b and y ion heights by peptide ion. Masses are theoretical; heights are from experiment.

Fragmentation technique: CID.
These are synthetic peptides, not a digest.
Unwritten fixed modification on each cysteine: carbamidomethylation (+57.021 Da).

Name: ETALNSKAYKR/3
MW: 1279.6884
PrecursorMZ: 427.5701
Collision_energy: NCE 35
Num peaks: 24
152.111 3 y2²⁺
175.119 117 y1
231.098 76 b2
233.642 36 y3²⁺
269.161 76 y4²⁺
302.135 15 b3
303.214 67 y2
333.208 64 y5²⁺
376.724 641 y6²⁺
433.746 999 y7²⁺
466.277 141 y3
490.288 556 y8²⁺
525.806 899 y9²⁺
537.314 140 y4
553.796 69 b10²⁺
576.330 79 y10²⁺
616.294 2 b6
665.409 3 y5
744.389 7 b7
752.441 4 y6
815.426 2 b8
866.484 2 y7
978.489 3 b9
979.568 1 y8

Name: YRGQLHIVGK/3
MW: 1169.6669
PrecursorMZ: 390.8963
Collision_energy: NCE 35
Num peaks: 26
147.113 67 y1
152.105 2 y3²⁺
189.100 1 b3²⁺
204.134 145 y2
208.647 3 y4²⁺
253.130 17 b4²⁺
277.176 190 y5²⁺
303.203 291 y3
309.672 14 b5²⁺
320.172 18 b2
333.719 26 y6²⁺
377.193 16 b3
378.201 999 b6²⁺
416.287 458 y4
426.259 59 y8²⁺
434.743 355 b7²⁺
484.277 263 b8²⁺
504.309 25 y9²⁺
505.252 126 b4
512.788 418 b9²⁺
553.346 125 y5
618.336 243 b5
666.430 10 y6
755.395 97 b6
851.510 4 y8
868.479 9 b7

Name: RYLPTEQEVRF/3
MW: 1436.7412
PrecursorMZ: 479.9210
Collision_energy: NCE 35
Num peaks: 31
161.597 1 y2²⁺
166.086 98 y1
211.132 3 y3²⁺
217.132 2 b3²⁺
265.658 18 b4²⁺
275.653 20 y4²⁺
316.182 85 b5²⁺
320.172 18 b2
322.187 208 y2
339.682 332 y5²⁺
380.703 162 b6²⁺
404.203 117 y6²⁺
421.256 611 y3
433.256 427 b3
444.732 150 b7²⁺
503.254 81 y8²⁺
509.254 552 b8²⁺
530.309 11 b4
550.298 625 y4
558.788 164 b9²⁺
559.796 72 y9²⁺
631.356 181 b5
636.838 999 b10²⁺
641.327 2 y10²⁺
678.357 488 y5
760.399 182 b6
807.400 33 y6
888.457 21 b7
908.447 4 y7
1005.500 1 y8
1017.500 10 b8

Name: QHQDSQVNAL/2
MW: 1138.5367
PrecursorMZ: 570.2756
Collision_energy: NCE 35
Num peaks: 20
203.139 46 y2
266.125 8 b2
317.182 100 y3
362.654 6 b6²⁺
394.183 15 b3
412.188 30 b7²⁺
416.250 54 y4
469.210 211 b8²⁺
504.728 999 b9²⁺
509.210 14 b4
544.309 59 y5
596.242 21 b5
631.341 15 y6
724.301 120 b6
746.368 4 y7
823.369 248 b7
874.427 11 y8
937.412 80 b8
1008.449 15 b9
1011.485 1 y9